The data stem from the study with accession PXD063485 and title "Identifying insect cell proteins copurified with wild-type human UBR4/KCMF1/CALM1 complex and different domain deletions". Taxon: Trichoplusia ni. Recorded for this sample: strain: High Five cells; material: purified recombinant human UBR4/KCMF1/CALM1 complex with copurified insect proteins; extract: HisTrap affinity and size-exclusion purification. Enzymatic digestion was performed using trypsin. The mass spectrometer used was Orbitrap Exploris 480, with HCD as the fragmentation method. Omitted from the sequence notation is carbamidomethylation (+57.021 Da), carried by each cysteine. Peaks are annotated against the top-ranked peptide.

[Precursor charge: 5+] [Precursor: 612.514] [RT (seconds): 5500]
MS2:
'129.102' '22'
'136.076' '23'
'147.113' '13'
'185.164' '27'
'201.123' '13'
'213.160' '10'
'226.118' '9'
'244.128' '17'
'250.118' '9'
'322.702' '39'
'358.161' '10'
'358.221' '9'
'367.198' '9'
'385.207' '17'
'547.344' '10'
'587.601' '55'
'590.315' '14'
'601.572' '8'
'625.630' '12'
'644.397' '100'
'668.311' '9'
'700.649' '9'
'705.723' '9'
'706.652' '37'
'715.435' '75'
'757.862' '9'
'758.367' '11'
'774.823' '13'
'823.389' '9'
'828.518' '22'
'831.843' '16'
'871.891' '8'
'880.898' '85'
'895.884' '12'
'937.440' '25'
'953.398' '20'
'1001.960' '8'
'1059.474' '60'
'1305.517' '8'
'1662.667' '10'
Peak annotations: y1-18 129.102; y1 147.113; a2 185.164; int. TV 201.123; b2 213.160; int. DK 244.128; y6^2 322.702; int. DLE 358.161; y7^2 358.221; int. PSTV 385.207; y5 547.344; b16^3 587.601; y6 644.397; b18^3 668.311; b19^3 706.652; y7 715.435; b14^2 757.862; b14^2 M+1 758.367; b15^2 823.389; y8 828.518; b16-18^2 871.891; b16^2 880.898; b17^2 937.440; b18^2 1001.960; b19^2 1059.474
Assignment: VIDKPPDHSTHTGEMDLEDLIAPSTVIK
Conf.: good
Not ruled out: none found
PTMs: none
Share of listed intensity explained: 79%
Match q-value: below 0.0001
Precursor neutral mass: 3057.534 Da
Order not fixed by the main ion series: V1-I2, D3-E14, S24-I27